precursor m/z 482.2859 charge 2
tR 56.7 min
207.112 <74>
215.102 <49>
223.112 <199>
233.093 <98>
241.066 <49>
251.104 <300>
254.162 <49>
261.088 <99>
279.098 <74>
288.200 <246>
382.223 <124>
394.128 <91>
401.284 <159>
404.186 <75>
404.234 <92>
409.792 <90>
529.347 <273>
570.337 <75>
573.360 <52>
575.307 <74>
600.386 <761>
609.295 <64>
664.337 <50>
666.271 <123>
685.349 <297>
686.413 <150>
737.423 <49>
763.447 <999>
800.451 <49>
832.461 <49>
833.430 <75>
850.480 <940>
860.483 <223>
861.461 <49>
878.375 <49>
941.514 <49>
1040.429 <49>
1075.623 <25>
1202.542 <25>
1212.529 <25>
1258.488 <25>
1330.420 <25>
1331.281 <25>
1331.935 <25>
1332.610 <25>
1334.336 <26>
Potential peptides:
  LSYAQLLR: 99%
Chemical formula: C44H74N12O12 | Share of listed intensity explained: 60% | Cleavages seen: 6 of 7 | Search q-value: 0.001 | Observed mass: 962.557 Da | Residues the ladder does not order: L7-R8
Explained peaks:
233.093 internal SY-H2O
251.104 internal SY
288.200 y2
382.223 y6^2
401.284 y3
529.347 y4
600.386 y5
763.447 y6
832.461 y7-H2O
850.480 y7

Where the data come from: The origin of the sample is Oncorhynchus mykiss. The protease used was trypsin. Analysis was carried out on TripleTOF 5600.